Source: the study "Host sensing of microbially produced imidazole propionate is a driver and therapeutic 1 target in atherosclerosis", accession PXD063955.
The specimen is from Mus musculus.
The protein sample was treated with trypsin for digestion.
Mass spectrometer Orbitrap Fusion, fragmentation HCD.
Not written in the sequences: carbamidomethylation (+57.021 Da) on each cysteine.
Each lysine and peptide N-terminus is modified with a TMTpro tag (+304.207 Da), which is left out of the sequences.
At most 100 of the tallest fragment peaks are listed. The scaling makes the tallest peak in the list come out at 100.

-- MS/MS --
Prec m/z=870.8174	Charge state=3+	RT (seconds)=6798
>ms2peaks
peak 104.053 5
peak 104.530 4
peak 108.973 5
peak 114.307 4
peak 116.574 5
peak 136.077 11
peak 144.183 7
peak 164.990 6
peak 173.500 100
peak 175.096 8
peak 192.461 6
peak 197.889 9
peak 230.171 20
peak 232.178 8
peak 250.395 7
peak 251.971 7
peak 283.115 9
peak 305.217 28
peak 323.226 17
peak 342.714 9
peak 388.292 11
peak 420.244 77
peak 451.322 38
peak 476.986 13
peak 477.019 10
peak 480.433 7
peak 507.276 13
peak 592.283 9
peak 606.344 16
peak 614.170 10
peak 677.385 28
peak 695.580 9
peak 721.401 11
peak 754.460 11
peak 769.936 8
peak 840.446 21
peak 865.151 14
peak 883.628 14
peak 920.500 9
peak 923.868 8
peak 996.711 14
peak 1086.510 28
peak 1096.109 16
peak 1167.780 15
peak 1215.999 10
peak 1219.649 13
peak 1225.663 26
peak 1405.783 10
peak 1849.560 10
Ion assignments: 420.24: b1; 451.32: y1; 305.22: cleaved tag; 1086.51: b7; 677.39: b4; 840.45: b5; 1096.11: y14++; 606.34: b3; 1167.78: y5; 883.63: y2; 996.71: y3; 865.15: p-NH3+++; 507.28: b2; 136.08: immonium Y; 754.46: y8-NH3++; 104.05: immonium M
Sequence: N[Deamidated]SVAYMDQQTGNLKK (0.99)
Mods: deamidation on N1; Matched intensity: 46%; Bond coverage: 10 of 14; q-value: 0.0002; Neutral mass: 2609.430 Da; Stretches of unproven order: M6-D7, Q8-T10, G11-N12